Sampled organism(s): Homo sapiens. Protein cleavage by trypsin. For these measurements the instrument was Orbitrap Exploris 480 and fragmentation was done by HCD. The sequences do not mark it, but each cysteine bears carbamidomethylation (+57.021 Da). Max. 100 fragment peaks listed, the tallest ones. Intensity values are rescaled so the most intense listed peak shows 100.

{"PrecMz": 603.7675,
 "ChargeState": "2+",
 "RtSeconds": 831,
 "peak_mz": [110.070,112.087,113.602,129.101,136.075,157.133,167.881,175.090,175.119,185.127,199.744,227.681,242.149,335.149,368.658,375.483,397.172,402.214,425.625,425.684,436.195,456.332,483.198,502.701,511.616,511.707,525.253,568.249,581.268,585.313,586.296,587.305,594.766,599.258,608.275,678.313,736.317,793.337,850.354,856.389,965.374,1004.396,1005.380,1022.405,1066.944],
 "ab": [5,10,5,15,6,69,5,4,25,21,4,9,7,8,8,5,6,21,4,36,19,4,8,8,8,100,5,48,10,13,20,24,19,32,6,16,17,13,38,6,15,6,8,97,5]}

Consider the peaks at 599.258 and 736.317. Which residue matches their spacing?
Subtraction gives 137.059, which matches the residue mass of histidine (H) (137.059).

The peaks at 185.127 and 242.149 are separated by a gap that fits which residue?
gap=57.022; residue=glycine (G); residue mass=57.021

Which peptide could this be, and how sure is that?
ALGDGGHYTCR, probability 99%

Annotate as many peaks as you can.
110.070 Imm-H, 112.087 Imm-R-NH3, 136.075 Imm-Y, 157.133 a(2), 175.119 y(1), 185.127 b(2), 242.149 b(3), 335.149 y(2), 368.658 y(5)++, 397.172 y(6)++, 425.684 y(7)++, 436.195 y(3), 483.198 y(8)++, 502.701 y(9)-H2O++, 511.707 y(9)++, 568.249 y(10)++, 594.766 p-H2O++, 599.258 y(4), 608.275 b(7), 736.317 y(5), 793.337 y(6), 850.354 y(7), 1004.396 y(9)-H2O, 1005.380 y(9)-NH3, 1022.405 y(9)

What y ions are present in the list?
y1, y2, y3, y4, y5, y6, y7, y8, y9 and y10.

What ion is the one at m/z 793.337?
The peak at m/z 793.337 is y(6): the last 6 residues (GHYTCR), charge 1+.

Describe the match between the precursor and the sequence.
Expected m/z 603.7697; deviation -3.6 ppm.

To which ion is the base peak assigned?
m/z 511.707: y(9)++, the last 9 residues (GDGGHYTCR), charge 2+.